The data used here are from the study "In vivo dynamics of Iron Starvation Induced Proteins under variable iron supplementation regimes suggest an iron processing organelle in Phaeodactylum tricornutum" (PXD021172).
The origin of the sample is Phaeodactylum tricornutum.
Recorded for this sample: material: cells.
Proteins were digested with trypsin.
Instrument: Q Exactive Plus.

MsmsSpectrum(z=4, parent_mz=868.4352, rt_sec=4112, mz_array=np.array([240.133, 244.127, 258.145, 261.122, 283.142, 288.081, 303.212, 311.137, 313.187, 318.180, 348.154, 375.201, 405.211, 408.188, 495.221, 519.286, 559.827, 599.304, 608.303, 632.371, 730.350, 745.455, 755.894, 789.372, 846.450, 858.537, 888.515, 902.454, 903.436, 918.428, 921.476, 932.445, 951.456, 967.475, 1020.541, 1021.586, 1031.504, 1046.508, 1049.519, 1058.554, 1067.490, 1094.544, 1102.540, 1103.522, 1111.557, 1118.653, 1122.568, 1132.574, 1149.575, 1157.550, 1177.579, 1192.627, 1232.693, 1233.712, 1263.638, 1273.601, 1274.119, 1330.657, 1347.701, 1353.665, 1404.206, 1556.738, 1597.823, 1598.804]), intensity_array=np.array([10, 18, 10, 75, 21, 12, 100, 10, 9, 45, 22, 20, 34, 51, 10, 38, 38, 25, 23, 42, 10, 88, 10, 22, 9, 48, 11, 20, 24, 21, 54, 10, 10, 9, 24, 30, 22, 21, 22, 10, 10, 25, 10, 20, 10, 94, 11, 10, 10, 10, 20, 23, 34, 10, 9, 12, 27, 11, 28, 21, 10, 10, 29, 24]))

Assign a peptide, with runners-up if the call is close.
GFISPYFITNTEKM[Oxidation]EVSYDNPYILLTDKR (0.99)

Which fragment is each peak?
m/z 303.21: y_2
m/z 519.29: y_4
m/z 632.37: y_5
m/z 745.46: y_6
m/z 858.54: y_7
m/z 1021.59: y_8
m/z 1118.65: y_9
m/z 559.83: y_9 2+
m/z 1232.69: y_10
m/z 1347.70: y_11
m/z 755.89: y_12 2+
m/z 1597.82: y_13
m/z 1273.60: y_21 2+
m/z 318.18: b_3
m/z 405.21: b_4
m/z 1157.55: y_19-NH3 2+
m/z 1122.57: b_10-H2O
m/z 240.13: int EK-H2O
m/z 244.13: int DK
m/z 258.15: int EK
m/z 261.12: int PY
m/z 283.14: int YF-CO
m/z 311.14: int YF
m/z 348.15: int SPY
m/z 408.19: int PYF
m/z 495.22: int SPYF